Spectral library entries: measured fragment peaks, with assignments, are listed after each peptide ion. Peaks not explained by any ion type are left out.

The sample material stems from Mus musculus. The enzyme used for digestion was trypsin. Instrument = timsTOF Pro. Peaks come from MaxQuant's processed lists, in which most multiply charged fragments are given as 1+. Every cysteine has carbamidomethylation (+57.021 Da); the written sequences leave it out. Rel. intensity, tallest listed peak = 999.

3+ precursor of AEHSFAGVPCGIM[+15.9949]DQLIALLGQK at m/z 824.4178
332.191(82) "y(3)"
445.275(91) "y(4)"
558.362(70) "y(5)"
572.244(38) "b(5)"
575.234(35) "PCGIM[+15.9949] internal"
629.397(196) "y(6)"
643.283(51) "b(6)"
690.256(37) "PCGIM[+15.9949]D internal"
700.302(143) "b(7)"
742.482(318) "y(7)"
771.379(120) "a(8)"
781.364(42) "b(8)-H2O"
799.372(876) "b(8)"
855.563(75) "y(8)"
957.446(40) "b(18)^2+"
1070.528(34) "b(20)^2+"
1098.657(87) "y(10)"
1226.561(48) "b(12)"
1245.684(107) "y(11)"
1358.759(44) "y(12)"
1373.596(83) "b(13)"
1616.677(55) "b(15)"
1655.848(67) "y(15)-NH3"
1672.873(999) "y(15)"
1711.756(24) "b(16)-H2O"
1729.762(196) "b(16)"
1842.850(59) "b(17)"
Confidence: 0.99